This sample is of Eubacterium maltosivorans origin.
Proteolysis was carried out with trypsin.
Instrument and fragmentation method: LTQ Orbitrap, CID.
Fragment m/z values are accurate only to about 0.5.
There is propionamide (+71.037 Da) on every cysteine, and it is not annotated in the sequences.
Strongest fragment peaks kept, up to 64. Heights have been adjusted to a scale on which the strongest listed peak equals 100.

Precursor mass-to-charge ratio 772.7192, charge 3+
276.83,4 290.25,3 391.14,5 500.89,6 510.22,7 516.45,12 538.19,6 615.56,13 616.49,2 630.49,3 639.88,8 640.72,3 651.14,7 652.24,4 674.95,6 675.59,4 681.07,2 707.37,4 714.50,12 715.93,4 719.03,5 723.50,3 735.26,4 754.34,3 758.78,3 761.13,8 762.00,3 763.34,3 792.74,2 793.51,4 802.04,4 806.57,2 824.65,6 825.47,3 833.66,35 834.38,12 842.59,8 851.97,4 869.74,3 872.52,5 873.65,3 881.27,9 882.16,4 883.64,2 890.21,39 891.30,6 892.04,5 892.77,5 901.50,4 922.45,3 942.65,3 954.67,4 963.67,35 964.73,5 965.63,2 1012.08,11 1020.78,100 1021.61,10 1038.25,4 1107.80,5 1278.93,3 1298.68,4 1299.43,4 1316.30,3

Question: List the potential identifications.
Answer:
#1 LYNFLDNSAMFKGTVVPEDR (0.99)

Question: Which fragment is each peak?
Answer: y(2) 290.25 | b(3) 391.14 | y(4) 516.45 | y(5) 615.56 | y(5) iso1 616.49 | y(11)(2+) 639.88 | y(12)(2+) 675.59 | y(6) 714.50 | y(13)(2+) 719.03 | b(14)(2+) 802.04 | y(15)(2+) 833.66 | b(15)-H2O(2+) 842.59 | y(8) 872.52 | y(8) iso1 873.65 | y(16)-H2O(2+) 881.27 | y(16)(2+) 890.21 | y(17)(2+) 963.67 | y(18)(2+) 1020.78 | y(11) 1278.93 | b(11)-H2O 1298.68

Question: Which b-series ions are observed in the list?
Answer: b3 and b14.